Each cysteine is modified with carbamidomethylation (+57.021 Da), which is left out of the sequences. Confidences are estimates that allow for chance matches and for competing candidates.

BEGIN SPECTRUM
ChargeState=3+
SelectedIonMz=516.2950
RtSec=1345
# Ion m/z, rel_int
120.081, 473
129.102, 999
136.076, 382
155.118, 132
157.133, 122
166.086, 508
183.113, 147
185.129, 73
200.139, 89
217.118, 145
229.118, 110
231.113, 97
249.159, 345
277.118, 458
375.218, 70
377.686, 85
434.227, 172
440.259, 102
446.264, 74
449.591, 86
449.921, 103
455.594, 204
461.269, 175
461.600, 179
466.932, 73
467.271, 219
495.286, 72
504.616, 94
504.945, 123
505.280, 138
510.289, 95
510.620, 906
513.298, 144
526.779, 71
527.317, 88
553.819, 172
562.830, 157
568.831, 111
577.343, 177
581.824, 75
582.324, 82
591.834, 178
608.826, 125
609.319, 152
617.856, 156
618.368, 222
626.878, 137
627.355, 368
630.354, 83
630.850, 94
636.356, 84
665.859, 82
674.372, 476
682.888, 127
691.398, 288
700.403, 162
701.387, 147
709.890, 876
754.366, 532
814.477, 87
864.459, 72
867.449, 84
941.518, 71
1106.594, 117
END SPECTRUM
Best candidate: KAIQNKDRAKVEF
Chance of being right: 0.99
Calculated monoisotopic mass: 1545.8627 Da
Mass error: +0.3 ppm
Cleavages seen: 9 of 12
Source protein: SERPINE1 mRNA-binding protein 1 (SERBP1, Q8NC51)
Organism: Homo sapiens
Labelled peaks:
166.086: y1
375.218: y6 2+
864.459: y7
1106.594: y9
674.372: y11 2+
709.890: y12 2+
200.139: b2
513.298: b9 2+
577.343: b10 2+
626.878: b11 2+
691.398: b12 2+
277.118: y2-H2O
608.826: y10-H2O 2+
609.319: y10-NH3 2+
665.859: y11-NH3 2+
183.113: b2-NH3
568.831: b10-NH3 2+
618.368: b11-NH3 2+
682.888: b12-NH3 2+
510.289: precursor-H2O 3+
510.620: precursor-NH3 3+
157.133: AI-CO internal
185.129: AI internal
229.118: VE internal
120.081: F immonium

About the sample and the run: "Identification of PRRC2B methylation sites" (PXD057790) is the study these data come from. This sample is of Homo sapiens origin. Conditions of this sample: strain: HEK 293T; extract: chymotrypsin digest. Enzyme used for proteolysis: chymotrypsin. Spectra from Q Exactive, fragmentation method HCD.